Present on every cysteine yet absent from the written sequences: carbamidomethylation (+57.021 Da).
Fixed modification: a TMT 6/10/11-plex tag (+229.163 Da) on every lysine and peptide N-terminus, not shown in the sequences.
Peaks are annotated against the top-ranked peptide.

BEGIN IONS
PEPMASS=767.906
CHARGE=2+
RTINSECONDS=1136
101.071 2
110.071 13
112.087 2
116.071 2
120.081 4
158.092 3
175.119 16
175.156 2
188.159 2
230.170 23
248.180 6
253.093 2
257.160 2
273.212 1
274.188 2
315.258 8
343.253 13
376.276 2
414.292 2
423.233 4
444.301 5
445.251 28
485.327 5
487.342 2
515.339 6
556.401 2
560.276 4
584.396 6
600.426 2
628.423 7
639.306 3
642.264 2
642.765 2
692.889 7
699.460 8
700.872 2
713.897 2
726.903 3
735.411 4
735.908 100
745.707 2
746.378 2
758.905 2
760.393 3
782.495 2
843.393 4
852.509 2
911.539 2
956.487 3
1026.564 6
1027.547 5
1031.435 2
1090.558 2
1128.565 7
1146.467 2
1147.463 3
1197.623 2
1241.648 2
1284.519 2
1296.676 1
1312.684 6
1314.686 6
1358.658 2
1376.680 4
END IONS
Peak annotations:
112.087	imm(R-NH3)
158.092	y(1)-NH3
175.119	y(1)
230.170	cleaved tag
257.160	y(2)-NH3
274.188	y(2)
315.258	a(1)
343.253	b(1)
444.301	b(2)
445.251	y(4)
487.342	a(3)
515.339	b(3)
560.276	y(5)
600.426	a(4)
628.423	b(4)
699.460	b(5)
735.908	p-CH4SO 2+
758.905	p-H2O 2+
782.495	b(6)-CH4SO
843.393	y(8)-CH4SO
911.539	b(7)-CH4SO
1026.564	b(8)-CH4SO
1090.558	b(8)
1128.565	y(11)-CH4SO
1197.623	b(10)-CH4SO
First choice: LTALAM[Oxidation]EDGNVR (very high)
PTMs: oxidation on M6
Formula: C61[13C]4H112N17[15N]O22S
Theoretical neutral mass: 1533.8024 Da
Share of listed intensity explained: 67%
Cleavages seen: 9 of 11
Protein match: DsbA family protein (D0Y83_01450, A0A5P6N7U3)
Protein positions: 82-93
Precursor neutral mass: 1533.797 Da
Residues the ladder does not order: M6-E7, G9-N10
Apparently also in the isolation window: IAAVM[Oxidation]QGVHDNYDTDTFR/3 at m/z 766.70, with b(2) 414.292, y(3) 423.233, b(3) 485.327, b(4) 584.396, y(5) 639.306, y(8) 1031.435, y(9) 1146.467

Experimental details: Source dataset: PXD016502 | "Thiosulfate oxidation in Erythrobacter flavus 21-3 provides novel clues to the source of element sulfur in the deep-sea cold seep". Organism(s): Qipengyuania flava. Experimental condition: strain: 21-3; genome: CP032228; material: cells; genotype: wild type; medium: 2216E marine broth in artificial seawater. The digesting enzyme was trypsin. Fragmentation: HCD; instrument: Q Exactive Plus.